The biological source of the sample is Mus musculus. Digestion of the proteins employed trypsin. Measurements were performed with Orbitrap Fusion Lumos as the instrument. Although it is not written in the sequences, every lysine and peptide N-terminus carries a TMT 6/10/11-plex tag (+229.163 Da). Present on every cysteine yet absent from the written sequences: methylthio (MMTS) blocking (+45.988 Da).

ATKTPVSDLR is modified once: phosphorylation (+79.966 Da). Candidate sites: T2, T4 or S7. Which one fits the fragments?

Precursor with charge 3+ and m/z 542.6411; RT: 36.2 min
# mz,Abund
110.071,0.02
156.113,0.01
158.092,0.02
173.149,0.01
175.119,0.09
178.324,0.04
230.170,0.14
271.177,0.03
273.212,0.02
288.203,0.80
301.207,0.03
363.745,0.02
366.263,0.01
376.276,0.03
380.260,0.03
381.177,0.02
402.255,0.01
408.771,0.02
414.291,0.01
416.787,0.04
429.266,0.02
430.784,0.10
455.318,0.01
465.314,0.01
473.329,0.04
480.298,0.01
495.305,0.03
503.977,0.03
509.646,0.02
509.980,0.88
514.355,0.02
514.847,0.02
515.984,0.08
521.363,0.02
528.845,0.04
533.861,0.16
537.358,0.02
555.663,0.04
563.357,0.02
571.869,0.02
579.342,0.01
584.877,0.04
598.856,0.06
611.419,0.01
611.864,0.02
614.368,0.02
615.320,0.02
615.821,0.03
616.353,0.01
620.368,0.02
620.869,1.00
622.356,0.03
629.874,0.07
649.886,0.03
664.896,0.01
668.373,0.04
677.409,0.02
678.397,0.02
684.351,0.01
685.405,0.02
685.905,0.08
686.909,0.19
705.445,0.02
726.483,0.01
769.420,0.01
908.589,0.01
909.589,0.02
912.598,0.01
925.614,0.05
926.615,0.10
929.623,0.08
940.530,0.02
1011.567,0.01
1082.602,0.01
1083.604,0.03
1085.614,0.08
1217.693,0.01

The ions b4^2 at 430.784 and b6^2 at 528.845 fit S7 and not T4. The assignment to S7 agrees with b3^2 at 380.260, b4^2 at 430.784 and b6^2 at 528.845, while the assignment to T2 does not. Modified at S7: ATKTPVS[Phospho]DLR.

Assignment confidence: secure
Annotated peaks: 175.119 [y1] | 288.203 [y2] | 301.207 [b1] | 402.255 [b2] | 380.260 [b3^2] | 430.784 [b4^2] | 528.845 [b6^2] | 158.092 [y1-NH3] | 271.177 [y2-NH3] | 668.373 [y6-H3PO4] | 769.420 [y7-H3PO4] | 614.368 [y9-H3PO4^2] | 563.357 [b7-H3PO4^2] | 620.869 [b8-H3PO4^2] | 677.409 [b9-H3PO4^2] | 273.212 [a1] | 509.980 [precursor-H3PO4^3] | 230.170 [cleaved tag]